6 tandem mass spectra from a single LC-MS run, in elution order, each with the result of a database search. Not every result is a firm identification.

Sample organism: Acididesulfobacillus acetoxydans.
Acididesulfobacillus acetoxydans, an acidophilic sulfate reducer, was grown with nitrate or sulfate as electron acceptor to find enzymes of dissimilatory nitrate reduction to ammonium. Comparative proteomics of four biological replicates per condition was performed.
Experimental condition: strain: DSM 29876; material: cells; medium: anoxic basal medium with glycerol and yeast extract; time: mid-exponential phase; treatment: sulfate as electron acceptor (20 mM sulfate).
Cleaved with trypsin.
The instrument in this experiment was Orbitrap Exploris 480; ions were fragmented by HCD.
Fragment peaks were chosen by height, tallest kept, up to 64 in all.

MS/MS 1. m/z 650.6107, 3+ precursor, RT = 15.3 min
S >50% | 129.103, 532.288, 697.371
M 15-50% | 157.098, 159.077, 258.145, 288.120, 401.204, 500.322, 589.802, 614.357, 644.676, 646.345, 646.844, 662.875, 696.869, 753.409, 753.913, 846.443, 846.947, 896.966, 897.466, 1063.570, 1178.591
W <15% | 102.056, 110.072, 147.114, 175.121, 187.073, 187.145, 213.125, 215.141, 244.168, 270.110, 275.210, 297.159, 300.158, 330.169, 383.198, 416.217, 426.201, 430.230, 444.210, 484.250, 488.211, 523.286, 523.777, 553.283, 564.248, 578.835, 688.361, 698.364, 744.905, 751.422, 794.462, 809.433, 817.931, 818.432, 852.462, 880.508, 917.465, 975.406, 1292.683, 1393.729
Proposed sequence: unidentified
Seems to contain ions of: GVTGEITIDPNTHNPQKK (3+), giving 147.114 [y1] | 157.098 [b2] | 258.145 [b3] | 275.210 [y2] | 444.210 [b5] | 500.322 [y4] | 751.422 [y6] | 1063.570 [y9] | 1178.591 [y10]

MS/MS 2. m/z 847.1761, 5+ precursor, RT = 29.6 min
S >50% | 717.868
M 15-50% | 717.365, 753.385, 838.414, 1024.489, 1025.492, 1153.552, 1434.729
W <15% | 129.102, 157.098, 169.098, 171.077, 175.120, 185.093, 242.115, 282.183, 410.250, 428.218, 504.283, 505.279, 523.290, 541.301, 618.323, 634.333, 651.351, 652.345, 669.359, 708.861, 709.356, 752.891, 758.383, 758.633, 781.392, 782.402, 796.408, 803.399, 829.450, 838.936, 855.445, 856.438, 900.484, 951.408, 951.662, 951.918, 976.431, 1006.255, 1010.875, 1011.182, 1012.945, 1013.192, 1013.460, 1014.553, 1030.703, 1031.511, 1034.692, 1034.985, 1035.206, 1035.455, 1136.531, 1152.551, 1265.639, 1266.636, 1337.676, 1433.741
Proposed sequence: not identified
Seems to contain ions of: STAPALQWGYNSLER (2+), giving 175.120 [y1] | 541.301 [b6] | 618.323 [y5] | 669.359 [b7] | 1024.489 [y8] | 1152.551 [y9]

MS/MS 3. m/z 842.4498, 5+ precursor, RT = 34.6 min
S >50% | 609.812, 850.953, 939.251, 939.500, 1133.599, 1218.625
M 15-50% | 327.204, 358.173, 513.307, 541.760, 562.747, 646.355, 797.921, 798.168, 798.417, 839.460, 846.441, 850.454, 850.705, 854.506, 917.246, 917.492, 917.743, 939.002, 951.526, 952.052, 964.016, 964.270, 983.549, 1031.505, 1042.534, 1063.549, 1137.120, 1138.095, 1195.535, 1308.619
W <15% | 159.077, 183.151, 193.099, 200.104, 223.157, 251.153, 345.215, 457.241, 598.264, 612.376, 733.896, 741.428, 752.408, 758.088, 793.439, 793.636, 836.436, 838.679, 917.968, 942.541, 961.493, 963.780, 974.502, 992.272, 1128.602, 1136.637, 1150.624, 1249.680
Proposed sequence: unassigned

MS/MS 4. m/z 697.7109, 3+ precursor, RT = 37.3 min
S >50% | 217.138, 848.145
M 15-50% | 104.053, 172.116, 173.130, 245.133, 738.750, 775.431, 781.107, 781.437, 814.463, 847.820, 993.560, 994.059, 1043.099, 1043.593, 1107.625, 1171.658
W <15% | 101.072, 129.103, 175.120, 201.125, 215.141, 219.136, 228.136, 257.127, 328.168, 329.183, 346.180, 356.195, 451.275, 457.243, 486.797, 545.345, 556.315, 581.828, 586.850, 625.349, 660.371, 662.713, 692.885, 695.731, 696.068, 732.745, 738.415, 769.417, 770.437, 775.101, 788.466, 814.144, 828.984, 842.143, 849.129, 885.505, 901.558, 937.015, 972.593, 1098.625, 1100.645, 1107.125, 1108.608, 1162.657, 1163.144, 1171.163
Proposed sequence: no confident match

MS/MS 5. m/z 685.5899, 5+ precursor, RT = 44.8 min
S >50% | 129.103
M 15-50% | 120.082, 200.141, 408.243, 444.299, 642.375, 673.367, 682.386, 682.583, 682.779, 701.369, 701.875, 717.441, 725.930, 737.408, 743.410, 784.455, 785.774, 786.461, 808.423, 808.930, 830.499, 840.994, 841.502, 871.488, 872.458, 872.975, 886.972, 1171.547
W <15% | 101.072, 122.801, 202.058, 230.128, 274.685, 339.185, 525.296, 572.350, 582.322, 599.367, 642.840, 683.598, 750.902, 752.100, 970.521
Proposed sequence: unknown

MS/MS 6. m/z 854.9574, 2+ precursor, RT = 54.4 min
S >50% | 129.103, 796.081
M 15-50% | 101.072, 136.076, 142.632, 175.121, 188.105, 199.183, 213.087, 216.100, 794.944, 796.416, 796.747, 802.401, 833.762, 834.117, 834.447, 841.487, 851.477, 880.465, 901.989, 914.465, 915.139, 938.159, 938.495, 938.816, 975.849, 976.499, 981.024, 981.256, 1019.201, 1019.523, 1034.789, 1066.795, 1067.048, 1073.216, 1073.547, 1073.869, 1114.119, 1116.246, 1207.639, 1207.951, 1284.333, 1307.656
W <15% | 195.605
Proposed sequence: unassigned